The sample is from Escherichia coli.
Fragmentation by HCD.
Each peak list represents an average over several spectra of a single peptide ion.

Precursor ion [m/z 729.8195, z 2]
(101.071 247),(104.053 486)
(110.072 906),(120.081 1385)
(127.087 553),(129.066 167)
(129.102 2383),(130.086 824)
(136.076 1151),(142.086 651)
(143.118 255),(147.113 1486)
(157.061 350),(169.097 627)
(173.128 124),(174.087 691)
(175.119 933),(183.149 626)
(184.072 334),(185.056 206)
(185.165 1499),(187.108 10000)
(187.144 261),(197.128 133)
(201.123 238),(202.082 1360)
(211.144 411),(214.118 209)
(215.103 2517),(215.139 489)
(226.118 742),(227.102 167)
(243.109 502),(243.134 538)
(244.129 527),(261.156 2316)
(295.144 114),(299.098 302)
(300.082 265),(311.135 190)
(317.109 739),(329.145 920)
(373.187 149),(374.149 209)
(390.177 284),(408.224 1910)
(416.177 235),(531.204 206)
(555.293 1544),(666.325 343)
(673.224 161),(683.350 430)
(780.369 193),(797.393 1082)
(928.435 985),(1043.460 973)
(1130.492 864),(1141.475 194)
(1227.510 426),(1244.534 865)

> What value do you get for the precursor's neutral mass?
Taking the proton mass 1.00728 off the m/z and then multiplying by 2 gives 1457.624 Da.

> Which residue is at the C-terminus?
It is lysine (K).

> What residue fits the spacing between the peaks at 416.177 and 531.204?
The gap amounts to 115.027; the matching residue is aspartate (D) at residue mass 115.027.

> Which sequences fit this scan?
  DVNSDMNQFFNK (99%)

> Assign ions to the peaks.
m/z 187.108: a(2)
m/z 215.103: b(2)
m/z 129.102: y(1)-H2O
m/z 261.156: y(2)
m/z 408.224: y(3)
m/z 555.293: y(4)
m/z 147.113: y(1)
m/z 120.081: imm F
m/z 202.082: int. NS
m/z 797.393: y(6)
m/z 928.435: y(7)
m/z 1043.460: y(8)
m/z 329.145: b(3)
m/z 1244.534: y(10)
m/z 1130.492: y(9)
m/z 130.086: y(1)-NH3
m/z 317.109: int. NSD
m/z 174.087: int. NS-CO
m/z 244.129: y(2)-NH3
m/z 243.109: int. NQ
m/z 104.053: imm M
m/z 683.350: y(5)
m/z 1227.510: y(10)-NH3
m/z 666.325: y(5)-NH3
m/z 184.072: int. NS-H2O
m/z 299.098: int. NSD-H2O
m/z 390.177: int. NQF
m/z 101.071: imm Q
m/z 416.177: b(4)
m/z 214.118: int. VN
m/z 374.149: int. MNQ
m/z 531.204: b(5)
m/z 780.369: y(6)-NH3
m/z 311.135: b(3)-H2O
m/z 295.144: int. FF